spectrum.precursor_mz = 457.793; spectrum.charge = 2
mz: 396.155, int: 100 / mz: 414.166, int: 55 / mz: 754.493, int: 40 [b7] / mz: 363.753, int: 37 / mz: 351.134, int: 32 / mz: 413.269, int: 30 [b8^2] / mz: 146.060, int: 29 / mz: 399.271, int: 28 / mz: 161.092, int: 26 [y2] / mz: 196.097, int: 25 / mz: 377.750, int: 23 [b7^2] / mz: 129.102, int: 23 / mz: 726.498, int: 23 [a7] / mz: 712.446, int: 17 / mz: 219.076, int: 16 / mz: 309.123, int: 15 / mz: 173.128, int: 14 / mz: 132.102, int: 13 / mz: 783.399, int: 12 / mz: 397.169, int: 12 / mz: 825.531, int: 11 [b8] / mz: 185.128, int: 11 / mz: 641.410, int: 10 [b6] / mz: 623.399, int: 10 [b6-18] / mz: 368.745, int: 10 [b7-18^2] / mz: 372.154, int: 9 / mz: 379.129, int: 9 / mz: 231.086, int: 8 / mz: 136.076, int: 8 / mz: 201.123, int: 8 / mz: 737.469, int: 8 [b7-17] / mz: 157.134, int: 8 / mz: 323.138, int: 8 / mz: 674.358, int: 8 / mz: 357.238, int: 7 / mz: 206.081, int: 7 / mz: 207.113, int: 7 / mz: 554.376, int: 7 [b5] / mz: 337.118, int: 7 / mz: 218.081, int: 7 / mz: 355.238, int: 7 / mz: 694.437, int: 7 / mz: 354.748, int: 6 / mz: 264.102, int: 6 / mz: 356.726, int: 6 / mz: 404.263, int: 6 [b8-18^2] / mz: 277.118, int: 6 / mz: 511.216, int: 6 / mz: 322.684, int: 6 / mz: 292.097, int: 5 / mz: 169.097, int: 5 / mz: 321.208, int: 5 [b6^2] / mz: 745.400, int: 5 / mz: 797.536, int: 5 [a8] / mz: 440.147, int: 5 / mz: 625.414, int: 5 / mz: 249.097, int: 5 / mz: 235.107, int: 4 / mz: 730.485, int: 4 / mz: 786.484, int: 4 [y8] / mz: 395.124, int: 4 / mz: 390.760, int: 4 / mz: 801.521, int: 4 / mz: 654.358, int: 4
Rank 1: KLRGVSLAA
Confidence in the match: secure
Runners-up: none in contention
Modifications: none
Chemical formula: C40H75N13O11
Explained intensity: 25%
Bonds covered: 5 of 8
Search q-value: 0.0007
Source protein: Collagen alpha-5(IV) chain (COL4A5, P29400)
Species: Homo sapiens
Precursor neutral mass: 913.571 Da
Order taken from the database: L2-V5

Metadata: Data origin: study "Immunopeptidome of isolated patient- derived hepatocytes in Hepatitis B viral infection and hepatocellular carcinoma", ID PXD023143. The biological material was derived from Homo sapiens. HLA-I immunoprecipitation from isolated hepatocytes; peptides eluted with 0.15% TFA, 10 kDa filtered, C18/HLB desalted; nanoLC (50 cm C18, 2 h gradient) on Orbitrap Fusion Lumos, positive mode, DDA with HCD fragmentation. The sample: extract: HLA-I bound peptides (immunoprecipitation). The workflow contained no protease digestion step. MS instrument: Orbitrap Fusion Lumos | fragmentation: HCD.